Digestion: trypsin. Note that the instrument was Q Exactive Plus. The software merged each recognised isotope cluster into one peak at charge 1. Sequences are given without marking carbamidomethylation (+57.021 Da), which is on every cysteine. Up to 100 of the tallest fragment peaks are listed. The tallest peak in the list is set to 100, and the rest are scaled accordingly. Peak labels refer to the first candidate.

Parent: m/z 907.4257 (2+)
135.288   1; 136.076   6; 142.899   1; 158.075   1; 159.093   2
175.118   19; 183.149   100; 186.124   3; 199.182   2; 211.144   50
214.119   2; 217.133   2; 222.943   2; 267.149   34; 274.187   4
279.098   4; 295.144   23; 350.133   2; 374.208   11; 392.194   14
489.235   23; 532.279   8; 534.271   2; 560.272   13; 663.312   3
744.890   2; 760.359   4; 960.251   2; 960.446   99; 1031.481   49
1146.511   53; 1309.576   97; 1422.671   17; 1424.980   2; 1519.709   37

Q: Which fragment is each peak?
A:
  136.076 imm(Y)
  175.118 y1
  183.149 PI-CO internal
  211.144 PI internal
  267.149 a2
  279.098 YD internal
  295.144 b2
  350.133 YDA internal
  374.208 PIY internal
  392.194 b3
  489.235 PIYD internal
  534.271 y4
  560.272 PIYDA internal
  663.312 y5
  760.359 y13^2
  960.446 y8
  1031.481 y9
  1146.511 y10
  1309.576 y11
  1519.709 y13

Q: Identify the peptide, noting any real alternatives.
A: {"FFPIYDAPAEEMLDR": 0.99}

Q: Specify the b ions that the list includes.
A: b2 and b3.